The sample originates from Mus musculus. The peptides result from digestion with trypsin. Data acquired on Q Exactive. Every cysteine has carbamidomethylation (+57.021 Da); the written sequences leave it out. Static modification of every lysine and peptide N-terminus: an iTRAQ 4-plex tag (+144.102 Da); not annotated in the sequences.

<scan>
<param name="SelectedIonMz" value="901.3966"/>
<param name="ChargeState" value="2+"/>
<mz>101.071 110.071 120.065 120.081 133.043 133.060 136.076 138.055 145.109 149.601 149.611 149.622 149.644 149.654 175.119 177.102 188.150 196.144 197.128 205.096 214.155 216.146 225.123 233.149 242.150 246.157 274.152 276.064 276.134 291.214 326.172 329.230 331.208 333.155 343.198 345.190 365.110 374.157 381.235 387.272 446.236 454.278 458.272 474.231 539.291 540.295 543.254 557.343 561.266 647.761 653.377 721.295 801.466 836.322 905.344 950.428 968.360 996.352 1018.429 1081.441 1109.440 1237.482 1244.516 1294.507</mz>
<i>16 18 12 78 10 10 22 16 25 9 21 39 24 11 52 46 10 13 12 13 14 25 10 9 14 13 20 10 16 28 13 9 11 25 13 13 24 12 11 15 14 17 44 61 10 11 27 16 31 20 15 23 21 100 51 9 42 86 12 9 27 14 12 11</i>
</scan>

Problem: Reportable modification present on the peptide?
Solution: Nope.

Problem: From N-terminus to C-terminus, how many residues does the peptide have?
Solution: Number of residues: 14.

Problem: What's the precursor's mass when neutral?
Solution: 1800.779 Da [(m/z − 1.00728) × 2].

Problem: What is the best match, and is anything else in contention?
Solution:
* EAESCDCLQGFQLT (99%)

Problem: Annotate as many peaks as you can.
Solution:
101.071,imm. Q
120.065,y1
120.081,imm. F
133.043,imm. C(cam)
145.109,cleaved tag
233.149,y2
246.157,a1
274.152,b1
333.155,internal QGF
343.198,y3-18
345.190,b2
446.236,a3
474.231,b3
543.254,b4-18
561.266,b4
721.295,b5
836.322,b6
968.360,a7
996.352,b7
1081.441,a8
1109.440,b8
1237.482,b9
1294.507,b10